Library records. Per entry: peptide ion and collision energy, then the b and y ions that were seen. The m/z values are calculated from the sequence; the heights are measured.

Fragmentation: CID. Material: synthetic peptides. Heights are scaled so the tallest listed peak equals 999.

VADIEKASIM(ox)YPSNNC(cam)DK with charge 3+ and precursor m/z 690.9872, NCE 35
262.140	13	y_2
286.140	71	b_3
325.632	15	y_5++
328.684	10	b_6++
364.203	9	b_7++
369.148	10	y_6++
399.224	64	b_4
417.674	345	y_7++
422.170	25	y_3
464.261	36	b_9++
499.206	244	y_8++
528.266	144	b_5
536.213	37	y_4
537.779	310	b_10++
572.724	216	y_9++
619.310	349	b_11++
629.266	171	y_10++
650.256	97	y_5
656.361	68	b_6
667.837	92	b_12++
708.300	11	y_12++
711.353	27	b_13++
727.398	79	b_7
737.288	106	y_6
768.374	55	b_14++
772.348	116	y_13++
814.430	83	b_8
825.396	56	b_15++
834.341	631	y_7
836.869	246	y_14++
893.411	183	y_15++
905.411	44	b_16++
927.515	165	b_9
950.924	999	y_16++
962.924	92	b_17++
986.443	221	y_17++
997.404	238	y_8
1074.550	140	b_10
1144.440	76	y_9
1237.613	96	b_11
1257.524	11	y_10

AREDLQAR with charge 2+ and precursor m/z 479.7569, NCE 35
175.119	343	y_1
228.146	139	b_2
244.153	94	y_4++
246.156	488	y_2
357.182	616	b_6++
357.188	616	b_3
374.215	283	y_3
392.701	224	b_7++
444.238	196	y_7++
472.215	723	b_4
487.299	999	y_4
585.299	117	b_5
602.326	153	y_5
713.358	393	b_6
731.368	410	y_6
784.395	356	b_7

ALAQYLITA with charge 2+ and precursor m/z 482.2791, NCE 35
185.128	86	b_2
191.103	458	y_2
256.166	61	b_3
304.187	481	y_3
384.224	216	b_4
417.271	232	y_4
547.287	204	b_5
580.334	334	y_5
660.372	875	b_6
708.393	32	y_6
773.456	999	b_7
779.430	92	y_7
874.503	200	b_8

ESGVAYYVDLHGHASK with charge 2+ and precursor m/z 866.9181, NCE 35
274.103	11	b_3
305.182	55	y_3
373.172	42	b_4
442.241	98	y_4
444.209	63	b_5
482.254	23	y_9++
499.262	263	y_5
563.786	20	y_10++
607.272	96	b_6
636.321	372	y_6
645.317	113	y_11++
646.301	24	b_12++
680.836	451	y_12++
714.831	26	b_13++
730.370	93	y_13++
749.405	728	y_7
750.349	258	b_14++
758.881	251	y_14++
770.336	143	b_7
793.865	175	b_15++
802.397	309	y_15++
869.404	5	b_8
963.501	648	y_9
984.431	205	b_9
1097.515	62	b_10
1126.564	999	y_10
1234.574	240	b_11
1289.627	617	y_11
1291.595	104	b_12
1360.664	436	y_12
1428.654	119	b_13
1459.733	6	y_13
1499.691	132	b_14
1516.754	11	y_14
1586.723	17	b_15

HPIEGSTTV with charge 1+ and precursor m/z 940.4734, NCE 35
320.182	2	y_3
348.203	60	b_3
407.214	21	y_4
464.235	20	y_5
477.246	96	b_4
534.267	18	b_5
593.278	142	y_6
621.299	62	b_6
706.362	686	y_7
722.347	139	b_7
803.415	999	y_8
823.394	393	b_8

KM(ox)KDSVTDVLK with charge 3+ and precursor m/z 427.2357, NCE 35
147.113	143	y_1
180.136	3	y_3++
237.650	5	y_4++
260.133	192	b_4++
260.197	192	y_2
276.138	40	b_2
288.174	95	y_5++
303.649	65	b_5++
337.708	30	y_6++
353.184	91	b_6++
359.265	390	y_3
381.224	88	y_7++
404.233	93	b_3
461.221	317	b_8++
474.292	212	y_4
502.785	107	y_9++
510.755	143	b_9++
519.260	112	b_4
567.297	346	b_10++
575.340	999	y_5
576.302	719	y_10++
606.292	24	b_5
674.408	64	y_6
705.360	31	b_6
761.440	79	y_7
806.408	7	b_7
876.467	14	y_8
921.435	8	b_8
1004.562	3	y_9
1020.503	5	b_9